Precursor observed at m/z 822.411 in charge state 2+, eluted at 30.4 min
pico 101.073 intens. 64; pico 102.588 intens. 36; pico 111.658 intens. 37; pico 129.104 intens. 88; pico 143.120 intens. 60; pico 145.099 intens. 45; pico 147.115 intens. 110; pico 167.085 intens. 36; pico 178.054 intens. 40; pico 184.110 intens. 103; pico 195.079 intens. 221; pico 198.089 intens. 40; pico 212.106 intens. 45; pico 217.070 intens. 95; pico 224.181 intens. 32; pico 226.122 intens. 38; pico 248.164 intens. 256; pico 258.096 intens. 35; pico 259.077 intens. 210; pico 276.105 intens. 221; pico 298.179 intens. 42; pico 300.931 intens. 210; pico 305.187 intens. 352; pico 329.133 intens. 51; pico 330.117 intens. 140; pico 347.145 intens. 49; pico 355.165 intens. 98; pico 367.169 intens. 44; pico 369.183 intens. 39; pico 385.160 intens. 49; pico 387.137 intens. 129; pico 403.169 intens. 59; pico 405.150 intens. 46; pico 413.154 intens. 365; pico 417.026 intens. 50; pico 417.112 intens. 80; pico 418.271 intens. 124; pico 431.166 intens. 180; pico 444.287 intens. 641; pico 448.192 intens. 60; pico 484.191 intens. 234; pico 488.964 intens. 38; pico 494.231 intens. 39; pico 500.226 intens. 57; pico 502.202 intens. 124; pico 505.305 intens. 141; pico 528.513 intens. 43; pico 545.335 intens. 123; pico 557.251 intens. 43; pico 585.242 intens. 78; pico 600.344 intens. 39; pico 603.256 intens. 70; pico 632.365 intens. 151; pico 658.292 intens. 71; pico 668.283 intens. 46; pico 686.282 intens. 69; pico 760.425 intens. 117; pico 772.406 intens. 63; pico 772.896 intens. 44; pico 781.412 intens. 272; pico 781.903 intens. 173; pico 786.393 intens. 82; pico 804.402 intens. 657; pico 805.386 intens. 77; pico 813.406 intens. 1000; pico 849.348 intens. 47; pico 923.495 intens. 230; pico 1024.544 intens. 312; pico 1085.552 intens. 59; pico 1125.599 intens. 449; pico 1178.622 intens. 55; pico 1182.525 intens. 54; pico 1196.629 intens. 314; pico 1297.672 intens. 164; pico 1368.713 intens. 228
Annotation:
- a1, 101.073
- y1-H2O, 129.104
- y1, 147.115
- b2-CH4SO, 212.106
- y2, 248.164
- b2-H2O, 258.096
- b2-NH3, 259.077
- b2, 276.105
- int TPV, 298.179
- b3-H2O, 329.133
- b3-NH3, 330.117
- b3, 347.145
- b4-NH3, 431.166
- y4, 444.287
- b4, 448.192
- int TTYQ, 494.231
- b5-NH3, 502.202
- y5, 545.335
- b6-NH3, 603.256
- y6, 632.365
- y7, 760.425
- precursor-H2O^2, 813.406
- y8, 923.495
- y9, 1024.544
- y10, 1125.599
- y11-H2O, 1178.622
- b11-H2O, 1182.525
- y11, 1196.629
- y12, 1297.672
- y13, 1368.713
Peptide: QM[Oxidation]ATATTYQSTPVTK, probability 99%
Modified residues: oxidation on M2 | Chemical formula: C69H114N18O26S | Calculated monoisotopic mass: 1642.7872 Da | Intensity explained: 54% | Cleavages seen: 12 of 14 | Precursor neutral mass: 1642.807 Da

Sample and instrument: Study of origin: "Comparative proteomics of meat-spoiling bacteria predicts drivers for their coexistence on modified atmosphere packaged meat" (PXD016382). Recorded for this sample: material: bacterial cells; medium: meat simulation medium; time: exponential growth phase. Proteolysis was carried out with trypsin. Tandem mass spectra were obtained on Q Exactive HF-X by means of HCD fragmentation.